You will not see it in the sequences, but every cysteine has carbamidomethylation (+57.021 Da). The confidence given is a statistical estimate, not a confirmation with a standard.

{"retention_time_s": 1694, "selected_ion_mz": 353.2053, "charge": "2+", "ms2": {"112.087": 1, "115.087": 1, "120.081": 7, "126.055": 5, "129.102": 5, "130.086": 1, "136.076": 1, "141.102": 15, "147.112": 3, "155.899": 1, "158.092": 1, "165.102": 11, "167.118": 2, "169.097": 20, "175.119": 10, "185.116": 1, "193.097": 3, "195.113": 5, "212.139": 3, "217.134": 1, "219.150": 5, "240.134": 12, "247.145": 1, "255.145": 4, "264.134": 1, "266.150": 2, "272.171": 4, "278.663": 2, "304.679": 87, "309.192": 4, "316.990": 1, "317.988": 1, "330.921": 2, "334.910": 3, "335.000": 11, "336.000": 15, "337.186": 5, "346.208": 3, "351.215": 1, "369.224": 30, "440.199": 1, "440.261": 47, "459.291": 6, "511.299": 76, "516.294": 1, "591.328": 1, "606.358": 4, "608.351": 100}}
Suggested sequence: PPAAPPR
Match confidence: confident, 99%
Mods: none
Monoisotopic mass: 704.3970 Da
Error: -1.3 ppm
Source protein: Angiopoietin-related protein 2 (ANGPTL2, Q9UKU9)
Species: Homo sapiens
Neutral mass: 704.396 Da
Assigned peaks:
  175.119 y1
  272.171 y2
  369.224 y3
  440.261 y4
  511.299 y5
  608.351 y6
  304.679 y6(2+)
  195.113 b2
  266.150 b3
  337.186 b4
  158.092 y1-NH3
  255.145 y2-NH3
  351.215 y3-H2O
  591.328 y6-NH3
  167.118 a2
  309.192 a4
  141.102 internal-PA-CO
  169.097 internal-PA
  240.134 internal-PAA
  112.087 R-NH3 immonium

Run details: Taxonomy: Homo sapiens. Ion dissociation was performed by HCD.